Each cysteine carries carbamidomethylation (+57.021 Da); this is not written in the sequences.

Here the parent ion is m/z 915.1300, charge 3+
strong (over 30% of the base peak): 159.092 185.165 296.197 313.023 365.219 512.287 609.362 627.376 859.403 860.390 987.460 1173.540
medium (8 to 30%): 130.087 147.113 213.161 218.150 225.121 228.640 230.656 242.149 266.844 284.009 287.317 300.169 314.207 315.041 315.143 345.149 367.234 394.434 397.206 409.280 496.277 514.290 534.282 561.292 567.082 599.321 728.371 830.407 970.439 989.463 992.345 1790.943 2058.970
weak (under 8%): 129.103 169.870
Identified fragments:
147.113 y(1) +K
218.150 y(2) +A
365.219 y(3) +F
512.287 y(4) +F
599.321 y(5) +S
859.403 y(7) +ME
987.460 y(8) +Q
1173.540 y(9) +W
213.161 b(2) +IV
314.207 b(3) +T
627.376 b(6) +IAE
129.103 y(1)-H2O
130.087 y(1)-NH3
970.439 y(8)-NH3
296.197 b(3)-H2O
409.280 b(4)-H2O
609.362 b(6)-H2O
185.165 a(2)
242.149 internal LQ
300.169 internal LW
315.143 internal WQ
159.092 imm. W
Proposed peptides:
1. IVTIAEPFNTELQLWQMESFFAK selected as M+1	65%
2. IVTIAEPFN[Deamidated]TELQLWQMESFFAK	10%
3. IVTIAEPFNTELQ[Deamidated]LWQMESFFAK	10%
Measured neutral mass: 2742.368 Da (M+1 peak)

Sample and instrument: Taxon: Homo sapiens. Digested with trypsin. The method of fragmentation was HCD.